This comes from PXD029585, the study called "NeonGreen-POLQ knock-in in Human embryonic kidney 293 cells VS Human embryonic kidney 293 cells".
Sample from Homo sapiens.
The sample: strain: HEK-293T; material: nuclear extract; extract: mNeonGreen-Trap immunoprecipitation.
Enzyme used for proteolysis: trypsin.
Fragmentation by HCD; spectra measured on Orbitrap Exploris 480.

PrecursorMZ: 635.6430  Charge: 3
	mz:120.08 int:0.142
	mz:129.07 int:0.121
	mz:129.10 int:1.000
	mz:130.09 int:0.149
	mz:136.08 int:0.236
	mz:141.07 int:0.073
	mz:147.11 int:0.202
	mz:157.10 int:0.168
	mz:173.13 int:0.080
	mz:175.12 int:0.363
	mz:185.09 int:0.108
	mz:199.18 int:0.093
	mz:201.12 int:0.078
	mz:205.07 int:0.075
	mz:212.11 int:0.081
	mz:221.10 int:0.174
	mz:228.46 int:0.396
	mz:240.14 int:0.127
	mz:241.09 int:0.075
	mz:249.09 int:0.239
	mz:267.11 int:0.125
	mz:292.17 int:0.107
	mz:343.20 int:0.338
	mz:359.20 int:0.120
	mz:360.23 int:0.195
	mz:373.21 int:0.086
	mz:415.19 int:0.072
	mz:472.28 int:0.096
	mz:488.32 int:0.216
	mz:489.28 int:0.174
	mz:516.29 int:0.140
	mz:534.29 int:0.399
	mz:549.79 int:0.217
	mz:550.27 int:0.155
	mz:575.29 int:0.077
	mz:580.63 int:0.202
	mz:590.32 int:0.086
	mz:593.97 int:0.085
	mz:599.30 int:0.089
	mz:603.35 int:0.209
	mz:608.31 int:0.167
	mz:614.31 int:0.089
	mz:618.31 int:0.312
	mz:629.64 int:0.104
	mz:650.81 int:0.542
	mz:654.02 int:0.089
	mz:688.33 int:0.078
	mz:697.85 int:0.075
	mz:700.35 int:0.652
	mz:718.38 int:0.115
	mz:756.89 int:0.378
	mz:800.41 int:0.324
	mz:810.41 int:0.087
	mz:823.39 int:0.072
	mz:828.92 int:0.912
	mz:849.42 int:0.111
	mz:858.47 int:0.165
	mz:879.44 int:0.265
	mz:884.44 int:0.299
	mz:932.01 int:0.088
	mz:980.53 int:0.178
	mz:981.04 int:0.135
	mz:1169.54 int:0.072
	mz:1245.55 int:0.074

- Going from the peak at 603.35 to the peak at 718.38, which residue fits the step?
  Subtraction gives 115.03, which matches the residue mass of aspartate (D) (115.03).

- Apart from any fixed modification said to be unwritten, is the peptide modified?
  Yes, specifically oxidation on M1.

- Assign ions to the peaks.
  175.12,y1
185.09,b2-CH4SO
221.10,a2
249.09,b2
359.20,internal TGSL
488.32,y4
549.79,y9(2+)
603.35,y5
614.31,prec-CH4SO(3+)
629.64,prec-H2O(3+)
650.81,y11(2+)
700.35,y12(2+)
718.38,y6
756.89,y13(2+)
800.41,y14(2+)
828.92,y15(2+)
879.44,y16(2+)
1169.54,b11-H2O

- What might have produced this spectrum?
  M[Oxidation]TGSLVSDRSHDDIVTR 99%

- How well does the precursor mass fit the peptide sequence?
  Since the calculated m/z is 635.6425, the error works out to +0.7 ppm.

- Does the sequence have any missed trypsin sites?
  The peptide has 1, after R9.

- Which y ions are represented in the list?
  y1, y4, y5, y6, y9, y11, y12, y13, y14, y15 and y16.